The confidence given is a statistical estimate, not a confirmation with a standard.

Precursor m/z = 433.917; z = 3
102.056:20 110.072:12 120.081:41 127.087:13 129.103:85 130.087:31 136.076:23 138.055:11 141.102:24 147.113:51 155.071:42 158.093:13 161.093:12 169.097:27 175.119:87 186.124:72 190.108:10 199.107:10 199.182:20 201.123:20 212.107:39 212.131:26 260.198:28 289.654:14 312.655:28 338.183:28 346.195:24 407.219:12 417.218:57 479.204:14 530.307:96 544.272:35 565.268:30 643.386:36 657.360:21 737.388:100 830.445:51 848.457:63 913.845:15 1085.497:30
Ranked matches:
* KGDTAAILLQNR [0.99]
Mods: none
Elemental formula: C55H98N18O18
Intensity explained: 32%
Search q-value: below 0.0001
Organism: Bacillus subtilis
Order taken from the database: K1-G2, D3-A6, Q10-N11
Identified fragments:
| m/z | ion |
|---|---|
| 158.09 | y1-17 |
| 169.10 | b2-17 |
| 175.12 | y1 |
| 186.12 | b2 |
| 417.22 | y3 |
| 530.31 | y4 |
| 544.27 | b6 |
| 643.39 | y5 |
| 657.36 | b7 |

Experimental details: Organism: Bacillus subtilis subsp. subtilis str. 168. Experimental condition: strain: 168. Proteolysis was carried out with trypsin. Instrument used: Q Exactive.